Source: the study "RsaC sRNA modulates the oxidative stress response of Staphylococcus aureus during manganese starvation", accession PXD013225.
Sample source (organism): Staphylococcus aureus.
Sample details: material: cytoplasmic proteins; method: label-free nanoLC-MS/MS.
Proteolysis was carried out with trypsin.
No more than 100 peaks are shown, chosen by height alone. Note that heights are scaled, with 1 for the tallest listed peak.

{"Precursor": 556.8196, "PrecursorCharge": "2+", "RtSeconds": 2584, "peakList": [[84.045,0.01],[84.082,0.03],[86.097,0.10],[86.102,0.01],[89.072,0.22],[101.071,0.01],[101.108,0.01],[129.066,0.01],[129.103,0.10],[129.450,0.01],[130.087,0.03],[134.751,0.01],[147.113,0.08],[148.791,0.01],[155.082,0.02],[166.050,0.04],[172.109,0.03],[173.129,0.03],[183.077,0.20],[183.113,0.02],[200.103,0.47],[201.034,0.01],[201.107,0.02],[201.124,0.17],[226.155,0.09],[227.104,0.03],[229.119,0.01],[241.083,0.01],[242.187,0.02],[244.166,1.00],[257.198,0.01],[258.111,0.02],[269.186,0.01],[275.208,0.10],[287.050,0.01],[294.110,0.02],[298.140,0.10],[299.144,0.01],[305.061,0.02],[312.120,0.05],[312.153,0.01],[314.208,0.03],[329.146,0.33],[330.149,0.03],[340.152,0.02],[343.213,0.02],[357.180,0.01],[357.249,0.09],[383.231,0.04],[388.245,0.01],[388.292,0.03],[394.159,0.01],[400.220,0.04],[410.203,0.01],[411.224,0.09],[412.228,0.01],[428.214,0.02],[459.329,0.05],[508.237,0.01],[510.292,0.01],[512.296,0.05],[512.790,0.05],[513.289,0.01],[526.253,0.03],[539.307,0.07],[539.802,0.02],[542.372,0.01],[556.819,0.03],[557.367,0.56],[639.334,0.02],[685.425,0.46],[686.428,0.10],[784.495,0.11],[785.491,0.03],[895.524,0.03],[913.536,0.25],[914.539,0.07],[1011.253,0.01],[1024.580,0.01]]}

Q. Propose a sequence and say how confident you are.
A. AQEVPEAIKK (0.99)

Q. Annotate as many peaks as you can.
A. 147.113: y1, 275.208: y2, 388.292: y3, 459.329: y4, 685.425: y6, 343.213: y6^2+, 784.495: y7, 913.536: y8, 200.103: b2, 329.146: b3, 428.214: b4, 129.103: y1-18, 130.087: y1-17, 257.198: y2-18, 895.524: y8-18, 512.296: y9-18^2+, 512.790: y9-17^2+, 183.077: b2-17, 312.120: b3-17, 410.203: b4-18, 508.237: b5-17, 172.109: a2, 400.220: a4, 556.819: precursor^2+, 201.124: internal EV-28, 227.104: internal PE, 229.119: internal EV, 242.187: internal IK, 258.111: internal QE, 298.140: internal PEA, 411.224: internal PEAI, 84.045: imm(E-18), 84.082: imm(K-17), 86.097: imm(L/I), 101.071: imm(Q), 101.108: imm(K), 201.107: b2 iso1, 299.144: internal PEA iso1, 330.149: b3 iso1, 412.228: internal PEAI iso1, 513.289: y9-17^2+ iso1, 686.428: y6 iso1, 914.539: y8 iso1